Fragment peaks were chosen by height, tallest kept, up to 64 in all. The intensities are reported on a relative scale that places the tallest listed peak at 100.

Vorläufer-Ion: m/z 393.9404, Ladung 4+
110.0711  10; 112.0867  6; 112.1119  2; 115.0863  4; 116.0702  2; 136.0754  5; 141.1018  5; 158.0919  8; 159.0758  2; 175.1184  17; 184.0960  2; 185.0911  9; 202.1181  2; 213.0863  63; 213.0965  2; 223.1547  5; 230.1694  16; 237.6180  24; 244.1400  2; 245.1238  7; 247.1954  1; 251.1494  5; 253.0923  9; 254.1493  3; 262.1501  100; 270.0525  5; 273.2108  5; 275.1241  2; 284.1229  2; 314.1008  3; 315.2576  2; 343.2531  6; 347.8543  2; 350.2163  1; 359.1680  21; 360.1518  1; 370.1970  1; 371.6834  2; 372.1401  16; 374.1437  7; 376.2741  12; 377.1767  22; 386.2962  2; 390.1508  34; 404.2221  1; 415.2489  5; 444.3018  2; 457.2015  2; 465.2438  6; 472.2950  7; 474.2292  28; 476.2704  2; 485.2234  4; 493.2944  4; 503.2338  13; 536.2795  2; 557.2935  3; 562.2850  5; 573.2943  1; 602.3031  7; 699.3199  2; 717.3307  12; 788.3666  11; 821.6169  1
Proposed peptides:
1. DHHIVDAPDVPDSR - 99%
Elemental formula: C66H101N21O24; Monoisotopic mass: 1571.7328 Da; Intensity explained: 79%; Protein match: Uncharacterized protein (CHLRE_08g375050v5, A8IZF3); Residues: 110-123; Taxon: Chlamydomonas reinhardtii; Precursor neutral mass: 1571.732 Da; Order not shown by the fragments: D1-H2, P8-D9
Peak identities: 262.15 y2, 213.09 int(PD), 390.15 b3, 474.23 y4, 237.62 y4++, 377.18 y3, 359.17 b6++, 175.12 y1, 372.14 b3-H2O, 503.23 b4, 717.33 b6, 788.37 b7, 110.07 imm(H), 253.09 b2, 185.09 int(PD-CO), 158.09 y1-NH3, 602.30 b5, 245.12 y2-NH3, 465.24 int(HIVD), 112.09 imm(R-NH3), 251.15 int(HI), 223.15 int(HI-CO), 485.22 b4-H2O, 284.12 int(DAP), 275.12 int(HH), 699.32 b6-H2O, 457.20 y4-NH3, 244.14 y2-H2O, 350.22 int(HIV), 573.29 y5, 360.15 y3-NH3

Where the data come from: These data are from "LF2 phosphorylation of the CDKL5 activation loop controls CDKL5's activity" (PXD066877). Derived from Chlamydomonas reinhardtii. Experimental condition: method: TMT 6-plex, Q Exactive Plus. Digestion was done with trypsin. Fragmentation by HCD.